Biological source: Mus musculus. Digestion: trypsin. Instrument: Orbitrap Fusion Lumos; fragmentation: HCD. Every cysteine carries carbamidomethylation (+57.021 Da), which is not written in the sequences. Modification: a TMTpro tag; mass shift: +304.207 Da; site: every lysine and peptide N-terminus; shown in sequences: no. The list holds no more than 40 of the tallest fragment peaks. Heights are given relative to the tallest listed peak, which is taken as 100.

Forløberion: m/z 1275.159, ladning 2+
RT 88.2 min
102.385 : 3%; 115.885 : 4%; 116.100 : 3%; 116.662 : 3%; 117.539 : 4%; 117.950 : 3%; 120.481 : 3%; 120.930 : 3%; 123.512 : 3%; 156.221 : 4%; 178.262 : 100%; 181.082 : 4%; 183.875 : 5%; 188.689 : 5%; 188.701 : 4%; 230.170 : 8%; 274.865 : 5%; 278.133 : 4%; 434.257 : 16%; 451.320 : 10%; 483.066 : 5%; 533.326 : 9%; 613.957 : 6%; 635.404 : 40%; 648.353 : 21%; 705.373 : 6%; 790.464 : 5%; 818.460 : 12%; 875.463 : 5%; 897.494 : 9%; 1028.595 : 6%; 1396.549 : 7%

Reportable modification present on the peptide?
Modified: yes (deamidation on N3).

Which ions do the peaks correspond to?
- 451.320: y1
- 635.404: y3
- 897.494: y5
- 434.257: b1
- 533.326: b2
- 648.353: b3
- 705.373: b4
- 818.460: b5
- 1028.595: b7
- 790.464: a5

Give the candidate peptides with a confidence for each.
EVN(+0.98)GLPIMESNYFDPSK 99%